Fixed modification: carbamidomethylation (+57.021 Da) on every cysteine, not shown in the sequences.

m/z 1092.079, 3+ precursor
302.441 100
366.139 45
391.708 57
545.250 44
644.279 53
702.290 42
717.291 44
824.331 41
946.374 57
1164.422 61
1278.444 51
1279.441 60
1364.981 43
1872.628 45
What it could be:
1. LRCN(+0.98)GDNDCGDFSDEDDCESEPRPPCR as its M+1 isotope, probability 55%
Matched peaks:
- 391.71: y6++
- 545.25: b4
- 644.28: y10++
- 717.29: b6
- 946.37: b8
- 1164.42: y19++
- 1278.44: b11
- 1279.44: b11 isotope
- 1364.98: y23++

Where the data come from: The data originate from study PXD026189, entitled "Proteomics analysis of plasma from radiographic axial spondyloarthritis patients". Material from Homo sapiens was analysed. Recorded for this sample: material: depleted plasma; treatment: adalimumab; clinical group: axial spondyloarthritis, responder. Enzymatic digestion was performed using trypsin. Run on Q Exactive HF.